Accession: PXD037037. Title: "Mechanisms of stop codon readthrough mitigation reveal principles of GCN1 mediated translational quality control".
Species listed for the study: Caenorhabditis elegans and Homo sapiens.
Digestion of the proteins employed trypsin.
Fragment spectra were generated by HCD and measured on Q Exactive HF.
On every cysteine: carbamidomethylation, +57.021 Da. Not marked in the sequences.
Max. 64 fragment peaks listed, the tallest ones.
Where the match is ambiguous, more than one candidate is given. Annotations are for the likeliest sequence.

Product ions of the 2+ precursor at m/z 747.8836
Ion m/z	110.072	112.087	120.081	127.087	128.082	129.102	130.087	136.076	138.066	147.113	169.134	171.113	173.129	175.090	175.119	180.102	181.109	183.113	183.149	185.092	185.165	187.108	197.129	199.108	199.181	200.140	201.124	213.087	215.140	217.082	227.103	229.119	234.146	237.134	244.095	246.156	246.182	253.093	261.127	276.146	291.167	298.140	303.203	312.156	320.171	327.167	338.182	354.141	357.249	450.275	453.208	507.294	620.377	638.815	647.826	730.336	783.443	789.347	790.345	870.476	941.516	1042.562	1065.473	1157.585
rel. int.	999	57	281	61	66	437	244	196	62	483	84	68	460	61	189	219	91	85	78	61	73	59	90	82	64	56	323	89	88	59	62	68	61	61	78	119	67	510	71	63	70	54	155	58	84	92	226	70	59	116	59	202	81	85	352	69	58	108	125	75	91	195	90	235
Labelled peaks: 110.072 [imm(H)] | 120.081 [imm(F)] | 129.102 [y1-H2O] | 130.087 [y1-NH3] | 136.076 [imm(Y)] | 147.113 [y1] | 171.113 [int LG] | 173.129 [a2] | 183.113 [b2-H2O] | 201.124 [b2] | 217.082 [int DT] | 237.134 [int VH] | 246.182 [y2] | 253.093 [int HD] | 303.203 [y3] | 320.171 [b3-H2O] | 338.182 [b3] | 354.141 [int HDT] | 450.275 [y4] | 453.208 [b4] | 507.294 [y5] | 620.377 [y6] | 638.815 [y12-H2O++] | 647.826 [y12++] | 783.443 [y7] | 870.476 [y8] | 941.516 [y9] | 1042.562 [y10] | 1157.585 [y11]
Leading candidate: TVHDTASYLGFGVK [0.99]
Modifications: none
Chemical formula: C68H103N17O21
Monoisotopic mass: 1493.7514 Da
Matched intensity: 69%
Taxon: Caenorhabditis elegans
Stretches of unproven order: T1-V2